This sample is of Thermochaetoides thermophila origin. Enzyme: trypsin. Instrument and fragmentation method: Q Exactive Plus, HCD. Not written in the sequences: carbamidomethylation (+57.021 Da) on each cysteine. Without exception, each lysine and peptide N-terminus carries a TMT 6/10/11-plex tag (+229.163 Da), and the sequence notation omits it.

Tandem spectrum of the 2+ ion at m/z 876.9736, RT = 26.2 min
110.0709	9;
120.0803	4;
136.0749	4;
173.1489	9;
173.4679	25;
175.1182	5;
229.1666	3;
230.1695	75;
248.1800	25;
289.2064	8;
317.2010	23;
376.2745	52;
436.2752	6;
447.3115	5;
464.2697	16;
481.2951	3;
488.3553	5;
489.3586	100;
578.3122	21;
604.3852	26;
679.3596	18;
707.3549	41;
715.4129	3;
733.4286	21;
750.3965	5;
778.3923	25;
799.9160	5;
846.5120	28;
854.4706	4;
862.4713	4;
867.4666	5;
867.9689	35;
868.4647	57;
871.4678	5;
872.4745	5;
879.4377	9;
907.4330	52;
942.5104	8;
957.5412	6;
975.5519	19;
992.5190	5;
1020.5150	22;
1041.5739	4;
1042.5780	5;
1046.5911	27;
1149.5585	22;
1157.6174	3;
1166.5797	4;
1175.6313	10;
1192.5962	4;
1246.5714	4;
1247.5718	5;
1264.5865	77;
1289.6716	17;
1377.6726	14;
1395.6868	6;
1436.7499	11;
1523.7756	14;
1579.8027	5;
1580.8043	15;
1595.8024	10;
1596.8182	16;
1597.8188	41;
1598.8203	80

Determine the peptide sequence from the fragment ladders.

Taking the precursor at m/z 876.9736 with its charge of 2+, we get a neutral mass of 1751.933 Da.

y ions in order from the C-terminus, measured from water plus a proton (19.018):
y1 376.2745: +357.2567 = K(+229.16)
y2 489.3586: +113.0841 = L/I
y3 604.3852: +115.0266 = D
y4 733.4286: +129.0434 = E
y5 846.5120: +113.0834 = L/I
y6 975.5519: +129.0399 = E
y7 1046.5911: +71.0392 = A
y8 1175.6313: +129.0402 = E
y9 1289.6716: +114.0403 = N
y10 1436.7499: +147.0783 = F
MH+ minus the last y ion: 316.19 = S with the terminal +229.16

Here is the b series, read from the N-terminus and starting from a proton (1.007):
b1 317.2010: +316.1937 = S with the terminal +229.16
b2 464.2697: +147.0687 = F
b3 578.3122: +114.0425 = N
b4 707.3549: +129.0427 = E
b5 778.3923: +71.0374 = A
b6 907.4330: +129.0407 = E
b7 1020.5150: +113.0820 = L/I
b8 1149.5585: +129.0435 = E
b9 1264.5865: +115.0280 = D
b10 1377.6726: +113.0861 = L/I
The last b ion falls 357.26 short of MH+ minus water, which corresponds to K(+229.16)

Answer: the peptide is SFNEAELEDLK, with calculated mass 1751.935 Da. The masses do not tell L from I, so that choice is not read from the ladders.

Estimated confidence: near certain
Fragment matches:
  120.0803 immonium F
  230.1695 whole tag
  289.2064 a1
  317.2010 b1
  376.2745 y1
  436.2752 a2
  464.2697 b2
  489.3586 y2
  578.3122 b3
  604.3852 y3
  679.3596 a4
  707.3549 b4
  715.4129 y4-H2O
  733.4286 y4
  750.3965 a5
  778.3923 b5
  846.5120 y5
  867.9689 prec-H2O++
  868.4647 prec-NH3++
  879.4377 a6
  907.4330 b6
  957.5412 y6-H2O
  975.5519 y6
  992.5190 a7
  1020.5150 b7
  1046.5911 y7
  1149.5585 b8
  1157.6174 y8-H2O
  1175.6313 y8
  1246.5714 b9-H2O
  1247.5718 b9-H2O 13C
  1264.5865 b9
  1289.6716 y9
  1377.6726 b10
  1436.7499 y10